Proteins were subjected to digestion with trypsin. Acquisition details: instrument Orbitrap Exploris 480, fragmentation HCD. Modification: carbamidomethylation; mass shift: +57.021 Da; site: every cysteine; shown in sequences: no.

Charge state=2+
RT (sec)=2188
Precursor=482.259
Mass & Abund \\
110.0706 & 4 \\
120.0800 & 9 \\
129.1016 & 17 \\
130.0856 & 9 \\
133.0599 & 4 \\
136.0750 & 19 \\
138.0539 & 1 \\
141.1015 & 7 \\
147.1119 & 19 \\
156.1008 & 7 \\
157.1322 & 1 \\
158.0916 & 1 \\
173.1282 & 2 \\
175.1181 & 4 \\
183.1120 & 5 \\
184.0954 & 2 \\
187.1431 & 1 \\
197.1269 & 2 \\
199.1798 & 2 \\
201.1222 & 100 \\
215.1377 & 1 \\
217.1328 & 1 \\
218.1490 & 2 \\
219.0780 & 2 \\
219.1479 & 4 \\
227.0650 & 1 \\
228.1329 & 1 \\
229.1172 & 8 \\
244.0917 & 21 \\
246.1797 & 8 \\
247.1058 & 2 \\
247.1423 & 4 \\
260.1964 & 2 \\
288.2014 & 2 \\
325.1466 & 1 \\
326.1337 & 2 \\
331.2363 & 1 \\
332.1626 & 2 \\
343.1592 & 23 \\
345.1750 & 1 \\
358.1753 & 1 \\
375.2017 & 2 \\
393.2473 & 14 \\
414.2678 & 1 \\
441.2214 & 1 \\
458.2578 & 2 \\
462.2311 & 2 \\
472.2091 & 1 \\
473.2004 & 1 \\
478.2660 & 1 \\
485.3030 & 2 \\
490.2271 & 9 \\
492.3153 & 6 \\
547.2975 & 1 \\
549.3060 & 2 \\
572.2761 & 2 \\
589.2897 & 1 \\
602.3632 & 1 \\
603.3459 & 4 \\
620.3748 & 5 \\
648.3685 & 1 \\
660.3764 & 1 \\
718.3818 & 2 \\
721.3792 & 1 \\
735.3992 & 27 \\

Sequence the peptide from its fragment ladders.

Precursor record: m/z 482.259 | charge 2+ | neutral mass 962.503 Da.

y series, reading in from the C-terminus, initial value water plus a proton (19.018):
y1 147.1119: +128.0941 = K
y2 246.1797: +99.0678 = V
y3 393.2473: +147.0676 = F
y4 492.3153: +99.0680 = V
y5 620.3748: +128.0595 = Q
y6 735.3992: +115.0244 = D
Delta mass, final y ion to intact peptide (MH+): 228.11 = perhaps D + L/I, or E + V, or M + P (order unknown)

Together the steps give [gap 228.11]DQVFVK, with each open stretch written as its mass.

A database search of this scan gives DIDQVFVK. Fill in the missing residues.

DI weighs 228.111, for the gap of 228.11.
Calculated mass 962.507 Da; observed 962.503 Da.

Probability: 0.99
Fragment annotation: y1 147.1119, y2 246.1797, y3 393.2473, y4 492.3153, y5 620.3748, y6 735.3992, b2 229.1172, y1-H2O 129.1016, y1-NH3 130.0856, y5-NH3 603.3459, b3-H2O 326.1337, a2 201.1222, VF-CO internal 219.1479, QV internal 228.1329, DQ internal 244.0917, VF internal 247.1423, DQV internal 343.1592, QVF internal 375.2017, DQVF internal 490.2271, imm. F 120.0800